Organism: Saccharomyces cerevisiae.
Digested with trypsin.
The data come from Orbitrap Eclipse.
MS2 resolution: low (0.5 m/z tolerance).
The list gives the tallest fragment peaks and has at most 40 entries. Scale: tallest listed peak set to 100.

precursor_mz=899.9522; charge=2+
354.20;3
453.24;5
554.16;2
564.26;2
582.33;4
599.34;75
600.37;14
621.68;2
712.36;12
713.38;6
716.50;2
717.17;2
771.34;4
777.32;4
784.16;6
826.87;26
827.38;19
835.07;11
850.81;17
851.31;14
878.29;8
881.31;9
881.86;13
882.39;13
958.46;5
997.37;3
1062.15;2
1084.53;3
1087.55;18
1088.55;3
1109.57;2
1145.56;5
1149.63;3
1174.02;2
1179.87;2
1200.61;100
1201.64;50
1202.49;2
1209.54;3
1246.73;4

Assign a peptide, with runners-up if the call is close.
HSVTQYLEEIPQQVQ
Match probability: 99%

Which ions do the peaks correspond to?
582.33 y5-NH3 | 599.34 y5 | 600.37 y5 13C | 712.36 y6 | 713.38 y6 13C | 716.50 b6 | 826.87 b14++ | 958.46 b8 | 1087.55 b9 | 1088.55 b9 13C | 1200.61 b10 | 1201.64 b10 13C | 1246.73 y10

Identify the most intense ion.
That's b10 at m/z 1200.61, in other words the first 10 residues (HSVTQYLEEI), charge 1+.

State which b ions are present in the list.
b6, b8, b9, b10 and b14.

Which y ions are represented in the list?
y5, y6 and y10.

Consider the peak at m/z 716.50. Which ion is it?
m/z 716.50: b6, the first 6 residues (HSVTQY), charge 1+.